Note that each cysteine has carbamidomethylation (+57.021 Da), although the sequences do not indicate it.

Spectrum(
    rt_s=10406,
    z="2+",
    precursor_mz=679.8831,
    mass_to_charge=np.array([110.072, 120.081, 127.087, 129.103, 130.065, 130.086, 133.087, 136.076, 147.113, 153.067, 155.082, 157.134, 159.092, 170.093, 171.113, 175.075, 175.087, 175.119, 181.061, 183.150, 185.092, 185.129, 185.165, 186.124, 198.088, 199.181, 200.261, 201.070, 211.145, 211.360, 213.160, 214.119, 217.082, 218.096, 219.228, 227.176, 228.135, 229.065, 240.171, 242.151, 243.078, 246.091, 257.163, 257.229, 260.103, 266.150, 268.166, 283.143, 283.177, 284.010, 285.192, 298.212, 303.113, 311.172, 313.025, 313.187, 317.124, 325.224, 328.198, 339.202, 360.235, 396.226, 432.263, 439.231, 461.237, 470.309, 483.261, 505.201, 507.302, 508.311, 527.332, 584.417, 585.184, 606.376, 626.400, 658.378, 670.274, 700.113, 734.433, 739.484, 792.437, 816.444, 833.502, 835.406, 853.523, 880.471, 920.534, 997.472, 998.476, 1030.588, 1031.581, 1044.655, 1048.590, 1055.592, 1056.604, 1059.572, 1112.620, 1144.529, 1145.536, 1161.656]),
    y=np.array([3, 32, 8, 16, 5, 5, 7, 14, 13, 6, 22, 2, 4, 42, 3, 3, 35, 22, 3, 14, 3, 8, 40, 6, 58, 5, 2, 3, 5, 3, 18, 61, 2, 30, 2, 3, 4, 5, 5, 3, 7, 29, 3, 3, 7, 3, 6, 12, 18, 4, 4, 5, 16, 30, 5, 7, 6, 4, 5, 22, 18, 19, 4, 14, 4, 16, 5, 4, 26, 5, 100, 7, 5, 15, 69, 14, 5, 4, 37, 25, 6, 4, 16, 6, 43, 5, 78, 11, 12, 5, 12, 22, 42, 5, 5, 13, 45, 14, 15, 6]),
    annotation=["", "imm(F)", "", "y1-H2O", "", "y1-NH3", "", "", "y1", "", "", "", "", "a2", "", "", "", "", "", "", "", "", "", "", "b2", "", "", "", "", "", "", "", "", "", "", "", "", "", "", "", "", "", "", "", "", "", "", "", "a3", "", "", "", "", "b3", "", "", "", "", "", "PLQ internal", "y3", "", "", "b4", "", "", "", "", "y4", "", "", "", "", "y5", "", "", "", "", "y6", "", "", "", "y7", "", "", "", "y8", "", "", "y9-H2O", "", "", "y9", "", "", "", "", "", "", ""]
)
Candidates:
- [Carbamyl]-GPLQSVQVFGRK	0.99
Modified residues: carbamylation on the N-terminus
Error: +3.7 ppm
Explained intensity: 33%
Source protein: Small ribosomal subunit protein uS9 (RPS16, P62249)
Protein positions: 5-16
Precursor neutral mass: 1357.752 Da
Order not fixed by the main ion series: G1-P2, G10-R11

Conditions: Organism of origin: Homo sapiens. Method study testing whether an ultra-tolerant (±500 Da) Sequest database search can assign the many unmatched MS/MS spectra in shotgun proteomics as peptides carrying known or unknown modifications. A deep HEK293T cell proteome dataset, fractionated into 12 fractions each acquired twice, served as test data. Sample conditions: strain: HEK293T; material: cells; method: Q Exactive, data-dependent MS/MS. Peptides were generated by digestion with trypsin. How were the ions fragmented? By HCD.